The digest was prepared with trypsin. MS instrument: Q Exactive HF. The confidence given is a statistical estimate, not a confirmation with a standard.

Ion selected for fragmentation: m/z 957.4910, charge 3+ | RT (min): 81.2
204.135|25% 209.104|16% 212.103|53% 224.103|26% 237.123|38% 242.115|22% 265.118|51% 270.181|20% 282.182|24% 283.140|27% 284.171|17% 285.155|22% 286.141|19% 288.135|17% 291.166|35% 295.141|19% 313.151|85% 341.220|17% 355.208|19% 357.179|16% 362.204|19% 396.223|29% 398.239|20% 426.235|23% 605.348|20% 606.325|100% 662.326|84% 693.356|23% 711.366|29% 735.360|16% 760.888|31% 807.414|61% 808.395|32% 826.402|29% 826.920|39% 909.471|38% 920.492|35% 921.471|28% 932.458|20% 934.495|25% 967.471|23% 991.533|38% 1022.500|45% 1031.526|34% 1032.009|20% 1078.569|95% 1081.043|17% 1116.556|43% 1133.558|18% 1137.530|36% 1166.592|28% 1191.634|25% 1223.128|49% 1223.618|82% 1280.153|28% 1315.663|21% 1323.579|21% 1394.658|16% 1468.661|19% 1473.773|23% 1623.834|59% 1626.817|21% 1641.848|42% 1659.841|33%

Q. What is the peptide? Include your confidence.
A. GSPAINVAVHVFRKAADDTWEPFASGK
Estimated probability: 0.99
Alternative assignments: -

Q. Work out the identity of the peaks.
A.
y2	204.135
y3	291.166
y4	362.204
y6	606.325
y7	735.360
y9	1022.500
y10	1137.530
y12	1323.579
y18++	1031.526
y19++	1081.043
y20++	1116.556
y22++	1223.128
y25+++	909.471
b3	242.115
b4	313.151
b5	426.235
b3-H2O	224.103
b4-H2O	295.141
b8-NH3	693.356
a4	285.155
a5	398.239
internal-VAV	270.181
internal-PAI	282.182
internal-PAIN	396.223